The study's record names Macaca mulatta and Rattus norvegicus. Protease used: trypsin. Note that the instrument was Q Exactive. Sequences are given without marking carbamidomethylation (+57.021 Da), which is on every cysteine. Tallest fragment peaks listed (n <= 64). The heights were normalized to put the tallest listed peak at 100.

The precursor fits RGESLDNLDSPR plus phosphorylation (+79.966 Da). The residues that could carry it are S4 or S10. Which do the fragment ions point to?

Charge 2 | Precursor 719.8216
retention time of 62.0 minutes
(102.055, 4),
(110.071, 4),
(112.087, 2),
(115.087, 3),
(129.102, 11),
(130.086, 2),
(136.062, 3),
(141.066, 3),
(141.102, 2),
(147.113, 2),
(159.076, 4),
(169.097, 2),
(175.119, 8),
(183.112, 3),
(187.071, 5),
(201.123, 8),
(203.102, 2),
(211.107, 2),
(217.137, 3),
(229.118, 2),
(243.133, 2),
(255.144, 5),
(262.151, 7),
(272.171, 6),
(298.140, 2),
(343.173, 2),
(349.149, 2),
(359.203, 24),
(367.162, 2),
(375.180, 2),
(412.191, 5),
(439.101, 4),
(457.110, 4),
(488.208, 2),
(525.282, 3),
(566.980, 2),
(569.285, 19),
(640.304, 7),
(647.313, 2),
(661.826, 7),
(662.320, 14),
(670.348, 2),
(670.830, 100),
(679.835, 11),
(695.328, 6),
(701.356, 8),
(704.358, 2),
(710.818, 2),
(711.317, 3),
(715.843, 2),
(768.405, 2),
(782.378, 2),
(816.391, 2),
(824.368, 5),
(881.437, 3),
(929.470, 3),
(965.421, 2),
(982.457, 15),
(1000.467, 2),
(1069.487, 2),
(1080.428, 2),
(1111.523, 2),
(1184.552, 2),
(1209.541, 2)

S4 carries the modification: RGES[Phospho]LDNLDSPR. ion(s): y3+ at 359.203, y6+ at 701.356 and y8+ at 929.470 | fits: S4 | does not fit: S10.

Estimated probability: 99%
Identified fragments: 670.830 parent-H3PO4++ | 359.203 y3+ | 982.457 b9-H3PO4+ | 701.356 y6+ | 201.123 int(LD-CO) | 175.119 y1+ | 640.304 b6-H3PO4+ | 272.171 y2+ | 412.191 b4-H3PO4+ | 187.071 int(GE) | 255.144 y2-NH3+ | 159.076 int(GE-CO) | 102.055 Imm-E | 929.470 y8+ | 711.317 parent-H2O++ iso1 | 525.282 b5-H3PO4+ | 343.173 b3+ | 710.818 parent-H2O++ | 1069.487 b10-H3PO4+ | 1080.428 b9+ | 816.391 y7+ | 112.087 Imm-R-NH3 | 229.118 int(LD) | 1184.552 y11-H3PO4+